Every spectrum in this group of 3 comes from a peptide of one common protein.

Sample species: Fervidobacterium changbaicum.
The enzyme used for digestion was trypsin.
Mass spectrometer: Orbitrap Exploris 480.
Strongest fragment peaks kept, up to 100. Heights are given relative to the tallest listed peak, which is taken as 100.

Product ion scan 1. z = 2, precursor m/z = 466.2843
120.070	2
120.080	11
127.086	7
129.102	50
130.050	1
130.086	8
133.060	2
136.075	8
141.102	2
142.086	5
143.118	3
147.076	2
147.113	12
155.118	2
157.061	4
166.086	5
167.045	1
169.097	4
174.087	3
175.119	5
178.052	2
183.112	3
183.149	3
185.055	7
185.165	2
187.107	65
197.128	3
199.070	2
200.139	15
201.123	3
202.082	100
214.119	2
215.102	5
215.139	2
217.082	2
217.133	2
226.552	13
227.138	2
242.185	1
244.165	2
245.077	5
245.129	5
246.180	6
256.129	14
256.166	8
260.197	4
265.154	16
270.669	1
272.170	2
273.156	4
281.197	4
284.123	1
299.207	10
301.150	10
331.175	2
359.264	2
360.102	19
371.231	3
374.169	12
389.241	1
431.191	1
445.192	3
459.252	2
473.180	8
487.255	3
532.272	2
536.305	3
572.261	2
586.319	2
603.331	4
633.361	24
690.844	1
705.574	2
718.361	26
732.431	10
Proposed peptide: AKVPFEIK 0.99
Labelled peaks: imm F (120.080), y(1)-H2O (129.102), y(1)-NH3 (130.086), y(1) (147.113), b(2)-NH3 (183.112), b(2) (200.139), y(2)-H2O (242.185), y(2) (260.197), b(5)(2+) (272.170), b(3)-H2O (281.197), b(3) (299.207), y(3)-H2O (371.231), y(3) (389.241), y(4) (536.305), y(5) (633.361), y(6) (732.431)

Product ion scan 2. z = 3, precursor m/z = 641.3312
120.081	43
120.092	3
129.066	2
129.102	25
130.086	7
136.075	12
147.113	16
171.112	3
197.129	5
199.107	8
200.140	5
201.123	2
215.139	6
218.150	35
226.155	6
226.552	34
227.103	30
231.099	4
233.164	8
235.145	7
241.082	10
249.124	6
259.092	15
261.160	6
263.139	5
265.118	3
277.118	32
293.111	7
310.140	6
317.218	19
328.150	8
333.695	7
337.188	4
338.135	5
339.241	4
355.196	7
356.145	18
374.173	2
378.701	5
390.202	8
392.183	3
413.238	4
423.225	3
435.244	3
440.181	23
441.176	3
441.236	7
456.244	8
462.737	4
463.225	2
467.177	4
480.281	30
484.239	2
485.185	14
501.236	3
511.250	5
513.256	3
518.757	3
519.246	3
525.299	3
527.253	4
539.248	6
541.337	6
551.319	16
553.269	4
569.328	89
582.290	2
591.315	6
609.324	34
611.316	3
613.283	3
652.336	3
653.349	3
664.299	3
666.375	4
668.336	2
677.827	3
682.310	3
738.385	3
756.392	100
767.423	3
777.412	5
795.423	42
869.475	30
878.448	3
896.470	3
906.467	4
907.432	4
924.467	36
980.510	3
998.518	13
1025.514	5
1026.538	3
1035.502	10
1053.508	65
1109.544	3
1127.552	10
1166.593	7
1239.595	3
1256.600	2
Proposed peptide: KPETLPEEEIFEYVAK 0.99
Labelled peaks: imm F (120.081), y(1)-H2O (129.102), y(1)-NH3 (130.086), imm Y (136.075), y(1) (147.113), int(VA) (171.112), int(TL-H2O) (197.129), int(PE-CO) (199.107), y(2)-H2O (200.140), y(2)-NH3 (201.123), int(TL) (215.139), y(2) (218.150), b(2) (226.155), int(PE) (227.103), int(ET) (231.099), int(IF-CO) (233.164), int(YV-CO) (235.145), int(EE-H2O) (241.082), int(FE-CO) (249.124), int(EE) (259.092), int(IF) (261.160), int(YV) (263.139), int(EY-CO) (265.118), int(FE) (277.118), int(EY) (293.111), int(PET-H2O) (310.140), y(3) (317.218), int(PET) (328.150), b(6)(2+) (333.695), b(3)-H2O (337.188), int(PEE-H2O) (338.135), b(3) (355.196), int(PEE) (356.145), int(EYV-H2O) (374.173), y(6)(2+) (378.701), int(EIF) (390.202), int(EYV) (392.183), y(7)(2+) (435.244), int(FEY) (440.181), int(PETL) (441.236), b(4) (456.244), b(8)(2+) (462.737), y(4) (480.281), int(PEEE) (485.185), int(EEIF) (519.246), b(9)(2+) (527.253), int(FEYV) (539.248), a(5) (541.337), b(5)-H2O (551.319), int(IFEY) (553.269), b(5) (569.328), y(5)-H2O (591.315), y(5) (609.324), b(6) (666.375), y(6)-H2O (738.385), y(6) (756.392), b(7)-H2O (777.412), b(7) (795.423), y(7) (869.475), a(8) (896.470), b(8)-NH3 (907.432), b(8) (924.467), y(8)-H2O (980.510), y(8) (998.518), a(9) (1025.514), b(9)-H2O (1035.502), b(9) (1053.508), y(9)-H2O (1109.544), y(9) (1127.552), b(10) (1166.593), y(10) (1256.600)

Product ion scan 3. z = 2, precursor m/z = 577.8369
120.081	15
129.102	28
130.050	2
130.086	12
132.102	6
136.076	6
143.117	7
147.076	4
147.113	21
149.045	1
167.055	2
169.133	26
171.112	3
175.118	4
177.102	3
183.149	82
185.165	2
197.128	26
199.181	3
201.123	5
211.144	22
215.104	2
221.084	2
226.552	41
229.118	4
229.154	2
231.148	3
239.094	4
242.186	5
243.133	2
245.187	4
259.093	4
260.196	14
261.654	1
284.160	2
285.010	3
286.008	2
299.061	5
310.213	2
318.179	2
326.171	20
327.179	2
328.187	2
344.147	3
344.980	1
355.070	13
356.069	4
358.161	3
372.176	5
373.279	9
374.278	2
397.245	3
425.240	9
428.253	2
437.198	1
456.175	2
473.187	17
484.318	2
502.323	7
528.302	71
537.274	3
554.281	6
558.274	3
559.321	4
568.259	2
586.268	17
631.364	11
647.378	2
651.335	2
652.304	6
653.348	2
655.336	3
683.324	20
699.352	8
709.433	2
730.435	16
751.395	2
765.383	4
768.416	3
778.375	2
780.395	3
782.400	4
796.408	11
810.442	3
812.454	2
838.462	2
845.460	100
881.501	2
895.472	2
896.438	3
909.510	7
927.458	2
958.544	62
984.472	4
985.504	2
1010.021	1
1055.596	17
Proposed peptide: VPIDVEEILK 0.99
Labelled peaks: y(1)-H2O (129.102), y(1)-NH3 (130.086), y(1) (147.113), a(2) (169.133), int(PI-CO) (183.149), b(2) (197.128), int(ID-CO) (201.123), int(PI) (211.144), int(DV) (215.104), int(ID) (229.118), y(2)-H2O (242.186), int(EI) (243.133), int(EE) (259.093), y(2) (260.196), b(3) (310.213), int(PID) (326.171), int(IDV) (328.187), int(DVE) (344.147), int(VEE) (358.161), int(EEI) (372.176), y(3) (373.279), a(4) (397.245), b(4) (425.240), int(DVEE) (473.187), y(4) (502.323), y(9)(2+) (528.302), int(PIDVE) (554.281), y(5) (631.364), b(6) (653.348), int(PIDVEE) (683.324), y(6) (730.435), y(7) (845.460), b(8) (895.472), y(8) (958.544), y(9) (1055.596)

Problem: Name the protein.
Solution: LuxR family transcriptional regulator (CBS1_07530, A0ABX5QSV3).

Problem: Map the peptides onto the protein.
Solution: VPIDVEEILK (8-17), AKVPFEIK (562-569), KPETLPEEEIFEYVAK (578-593).

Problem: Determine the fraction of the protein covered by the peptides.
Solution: 5% coverage, from 34 of 732 residues.